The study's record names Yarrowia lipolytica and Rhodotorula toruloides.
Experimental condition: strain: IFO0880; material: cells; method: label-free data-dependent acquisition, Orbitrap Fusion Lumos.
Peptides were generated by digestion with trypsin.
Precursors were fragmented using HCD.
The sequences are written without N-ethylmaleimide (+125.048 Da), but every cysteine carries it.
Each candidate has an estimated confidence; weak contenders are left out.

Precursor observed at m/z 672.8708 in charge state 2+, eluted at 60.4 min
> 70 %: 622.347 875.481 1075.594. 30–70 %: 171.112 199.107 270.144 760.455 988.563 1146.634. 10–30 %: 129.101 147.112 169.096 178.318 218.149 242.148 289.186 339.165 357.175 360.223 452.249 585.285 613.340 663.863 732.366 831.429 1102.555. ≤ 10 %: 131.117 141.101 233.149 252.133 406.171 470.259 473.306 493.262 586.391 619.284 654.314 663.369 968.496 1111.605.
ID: TPASLDSSILAAAK 99%
Mods: none
Formula: C58H101N15O21
Monoisotopic mass: 1343.7296 Da
Mass error: -1.9 ppm
Bond coverage: 12 of 13
Stretches of unproven order: none
Marked peaks:
| m/z | ion |
|---|---|
| 129.10 | y1-H2O |
| 141.10 | int(PA-CO) |
| 147.11 | y1 |
| 169.10 | int(PA) |
| 171.11 | a2 |
| 199.11 | b2 |
| 218.15 | y2 |
| 242.15 | a3 |
| 252.13 | b3-H2O |
| 270.14 | b3 |
| 289.19 | y3 |
| 339.17 | b4-H2O |
| 357.18 | b4 |
| 360.22 | y4 |
| 452.25 | b5-H2O |
| 470.26 | b5 |
| 473.31 | y5 |
| 585.29 | b6 |
| 586.39 | y6 |
| 613.34 | y13-H2O²⁺ |
| 622.35 | y13²⁺ |
| 663.86 | precursor-H2O²⁺ |
| 760.46 | y8 |
| 875.48 | y9 |
| 988.56 | y10 |
| 1075.59 | y11 |
| 1146.63 | y12 |